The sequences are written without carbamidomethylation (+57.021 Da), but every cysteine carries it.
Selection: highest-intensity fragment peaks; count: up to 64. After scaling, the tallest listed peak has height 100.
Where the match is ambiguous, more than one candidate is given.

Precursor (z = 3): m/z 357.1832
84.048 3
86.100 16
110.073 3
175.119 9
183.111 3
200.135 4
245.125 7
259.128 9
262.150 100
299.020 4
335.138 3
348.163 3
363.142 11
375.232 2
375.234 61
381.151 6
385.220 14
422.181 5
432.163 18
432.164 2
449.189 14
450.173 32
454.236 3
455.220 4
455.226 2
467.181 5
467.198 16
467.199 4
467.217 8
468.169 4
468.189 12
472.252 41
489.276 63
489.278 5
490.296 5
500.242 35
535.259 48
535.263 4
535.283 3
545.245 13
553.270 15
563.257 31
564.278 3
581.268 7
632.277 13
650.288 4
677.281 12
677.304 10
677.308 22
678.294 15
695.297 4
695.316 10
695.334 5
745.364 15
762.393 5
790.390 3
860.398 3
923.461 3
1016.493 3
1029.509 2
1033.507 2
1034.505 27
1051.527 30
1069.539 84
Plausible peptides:
- ENHSINISR (confidence 99%)
Mods: none; Molecular formula: C43H72N16O16; Error: -3.2 ppm; Intensity explained: 50%; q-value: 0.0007; From protein: Small ribosomal subunit protein bS1 (rpsA, P56008); Residues the ladder does not order: E1-H3
Annotation:
* 262.150 = y2
* 1069.539 = p
* 375.234 = y3
* 472.252 = y4-NH3
* 450.173 = b4-H2O
* 563.257 = b5-H2O
* 678.294 = b6-NH3
* 553.270 = a5
* 468.189 = b4
* 363.142 = b3-H2O
* 695.316 = b6
* 677.304 = b6-H2O
* 175.119 = y1
* 581.268 = b5
* 245.125 = y2-NH3
* 381.151 = b3
* 489.278 = y4
* 923.461 = y8-NH3
* 348.163 = b6++
* 790.390 = b7-H2O
* 110.073 = imm(H)

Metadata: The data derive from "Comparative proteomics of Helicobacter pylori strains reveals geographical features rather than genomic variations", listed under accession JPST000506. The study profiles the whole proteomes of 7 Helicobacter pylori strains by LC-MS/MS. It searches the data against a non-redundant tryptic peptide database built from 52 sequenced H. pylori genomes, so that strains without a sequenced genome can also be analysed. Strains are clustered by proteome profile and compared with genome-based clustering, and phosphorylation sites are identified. Experimental condition: organism: Helicobacter pylori. Protease for the digest: trypsin.